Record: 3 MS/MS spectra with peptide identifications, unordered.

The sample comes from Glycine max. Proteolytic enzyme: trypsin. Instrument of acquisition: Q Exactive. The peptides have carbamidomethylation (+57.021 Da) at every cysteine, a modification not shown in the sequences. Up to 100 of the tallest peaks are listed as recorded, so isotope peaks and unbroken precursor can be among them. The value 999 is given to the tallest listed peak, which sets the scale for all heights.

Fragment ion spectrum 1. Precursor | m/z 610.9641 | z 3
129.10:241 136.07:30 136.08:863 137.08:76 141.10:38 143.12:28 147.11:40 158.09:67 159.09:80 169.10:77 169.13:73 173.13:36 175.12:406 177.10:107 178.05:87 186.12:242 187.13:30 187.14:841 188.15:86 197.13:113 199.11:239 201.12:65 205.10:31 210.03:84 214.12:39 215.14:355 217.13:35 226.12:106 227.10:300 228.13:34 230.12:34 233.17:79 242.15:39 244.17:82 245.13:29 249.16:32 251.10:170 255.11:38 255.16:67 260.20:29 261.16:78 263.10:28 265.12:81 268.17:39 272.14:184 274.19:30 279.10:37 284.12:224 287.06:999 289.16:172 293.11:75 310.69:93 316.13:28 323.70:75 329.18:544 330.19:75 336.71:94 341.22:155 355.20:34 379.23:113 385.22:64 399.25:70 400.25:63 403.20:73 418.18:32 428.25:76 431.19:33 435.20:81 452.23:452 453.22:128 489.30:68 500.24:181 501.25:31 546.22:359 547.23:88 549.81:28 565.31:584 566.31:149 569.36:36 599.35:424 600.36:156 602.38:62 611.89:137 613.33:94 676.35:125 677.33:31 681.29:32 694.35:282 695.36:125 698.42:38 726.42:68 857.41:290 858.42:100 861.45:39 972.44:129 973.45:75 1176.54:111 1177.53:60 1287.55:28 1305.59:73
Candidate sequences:
* TINVPEGFDYELYNR via the M+1 peak (confidence 99%)
Mods: none
Calculated mass: 1828.8632 Da
Assigned peaks: y1 = 175.12, y2 = 289.16, y3 = 452.23, y4 = 565.31, y5 = 694.35, y6 = 857.41, y7 = 972.44, y9 = 1176.54, y10 = 1305.59, b2 = 215.14, b3 = 329.18, b4 = 428.25, y1-NH3 = 158.09, y2-NH3 = 272.14, y3-NH3 = 435.20, y5-H2O = 676.35, b2-H2O = 197.13, a2 = 187.14, a4 = 400.25, int(GF-CO) = 177.10, int(NV-CO) = 186.12, int(PE-CO) = 199.11, int(GF) = 205.10, int(NV) = 214.12, int(PE) = 227.10, int(IN) = 228.13, int(DY-CO) = 251.10, int(FD) = 263.10, int(YE-CO) = 265.12, int(DY) = 279.10, int(PEG) = 284.12, int(YE) = 293.11, int(PEGF) = 431.19, int(PEGFD) = 546.22, immonium Y = 136.08, immonium Y isotope = 137.08, int(NV-CO) isotope = 187.13, a2 isotope = 188.15, b3 isotope = 330.19, y3 isotope = 453.22, int(PEGFD) isotope = 547.23, y4 isotope = 566.31, y5 isotope = 695.36, y6 isotope = 858.42, y7 isotope = 973.45, y9 isotope = 1177.53

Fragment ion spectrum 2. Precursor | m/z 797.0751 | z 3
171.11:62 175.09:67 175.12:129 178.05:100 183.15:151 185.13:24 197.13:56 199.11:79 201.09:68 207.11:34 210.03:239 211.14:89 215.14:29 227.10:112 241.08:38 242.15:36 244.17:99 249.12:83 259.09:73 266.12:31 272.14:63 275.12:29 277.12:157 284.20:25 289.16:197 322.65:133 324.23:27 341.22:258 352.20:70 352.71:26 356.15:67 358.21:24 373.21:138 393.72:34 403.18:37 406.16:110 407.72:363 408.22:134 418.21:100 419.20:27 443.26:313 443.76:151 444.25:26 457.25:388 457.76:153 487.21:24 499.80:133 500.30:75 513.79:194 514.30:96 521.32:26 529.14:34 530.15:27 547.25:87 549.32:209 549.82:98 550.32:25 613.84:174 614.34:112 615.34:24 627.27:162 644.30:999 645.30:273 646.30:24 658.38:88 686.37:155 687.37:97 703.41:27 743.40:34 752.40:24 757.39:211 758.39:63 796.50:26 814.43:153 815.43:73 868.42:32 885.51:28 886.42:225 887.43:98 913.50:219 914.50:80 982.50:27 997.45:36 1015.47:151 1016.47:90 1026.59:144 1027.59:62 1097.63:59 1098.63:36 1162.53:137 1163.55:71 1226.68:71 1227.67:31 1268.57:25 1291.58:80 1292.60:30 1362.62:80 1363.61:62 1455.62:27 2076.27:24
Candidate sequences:
* GILQHHQVIAEFEEIPEENR via the M+1 peak (confidence 99%)
Mods: none
Calculated mass: 2387.1870 Da
Assigned peaks: y1 = 175.12, y2 = 289.16, y3 = 418.21, y4 = 547.25, y5 = 644.30, y5++ = 322.65, y6 = 757.39, y7 = 886.42, y8 = 1015.47, y9 = 1162.53, y10 = 1291.58, y11 = 1362.62, b2 = 171.11, b3 = 284.20, b5 = 549.32, b6 = 686.37, b7 = 814.43, b7++ = 407.72, b8 = 913.50, b8++ = 457.25, b9 = 1026.59, b9++ = 513.79, b10 = 1097.63, b11 = 1226.68, b11++ = 613.84, y2-NH3 = 272.14, y5-NH3 = 627.27, y7-H2O = 868.42, y8-H2O = 997.45, a5 = 521.32, a6 = 658.38, a8 = 885.51, int(IP-CO) = 183.15, int(IA) = 185.13, int(PE-CO) = 199.11, int(AE) = 201.09, int(IP) = 211.14, int(PE) = 227.10, int(EE-H2O) = 241.08, int(LQ) = 242.15, int(EF-CO) = 249.12, int(EE) = 259.09, int(QH) = 266.12, int(HH) = 275.12, int(EF) = 277.12, int(QVI) = 341.22, int(PEE) = 356.15, int(QHH) = 403.18, int(EFE) = 406.16, b7++ isotope = 408.22, b8++ isotope = 457.76, b9++ isotope = 514.30, b5 isotope = 550.32, b11++ isotope = 614.34, y5 isotope = 645.30, y5 2nd isotope = 646.30, y6 isotope = 758.39, b7 isotope = 815.43, y7 isotope = 887.43, b8 isotope = 914.50, y8 isotope = 1016.47, b9 isotope = 1027.59, b10 isotope = 1098.63, y9 isotope = 1163.55, y11 isotope = 1363.61

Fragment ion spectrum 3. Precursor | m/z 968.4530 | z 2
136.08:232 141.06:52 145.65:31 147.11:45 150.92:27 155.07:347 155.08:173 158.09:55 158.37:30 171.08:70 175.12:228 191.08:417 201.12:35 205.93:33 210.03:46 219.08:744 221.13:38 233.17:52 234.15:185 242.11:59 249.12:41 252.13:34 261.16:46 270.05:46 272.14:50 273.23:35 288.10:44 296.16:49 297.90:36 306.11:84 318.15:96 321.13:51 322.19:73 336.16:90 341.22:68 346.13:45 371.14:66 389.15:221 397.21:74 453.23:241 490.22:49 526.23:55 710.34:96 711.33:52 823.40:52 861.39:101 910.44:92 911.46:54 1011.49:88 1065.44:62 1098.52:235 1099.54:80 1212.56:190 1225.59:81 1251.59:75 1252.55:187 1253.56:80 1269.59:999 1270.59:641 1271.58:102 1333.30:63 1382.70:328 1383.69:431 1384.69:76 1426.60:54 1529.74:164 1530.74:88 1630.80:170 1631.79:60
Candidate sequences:
* M(+15.99)ASTFIGNSTSIQEMFR (confidence 90%)
Mods: oxidation on M1
Calculated mass: 1934.8866 Da
Precursor error: +2.5 ppm
Assigned peaks: y1 = 175.12, y2 = 322.19, y3 = 453.23, y5 = 710.34, y6 = 823.40, y7 = 910.44, y8 = 1011.49, y9 = 1098.52, y10 = 1212.56, y11 = 1269.59, y13 = 1529.74, y14 = 1630.80, b2 = 219.08, b3 = 306.11, y1-NH3 = 158.09, y11-H2O = 1251.59, y11-NH3 = 1252.55, b2-CH4SO = 155.08, b3-CH4SO = 242.11, b3-H2O = 288.10, b4-H2O = 389.15, a2 = 191.08, int(SI) = 201.12, int(TF-CO) = 221.13, int(TF) = 249.12, int(STF-H2O) = 318.15, int(STF) = 336.16, y9 isotope = 1099.54, y11-NH3 isotope = 1253.56, y11 isotope = 1270.59, y11 2nd isotope = 1271.58, y13 isotope = 1530.74, y14 isotope = 1631.79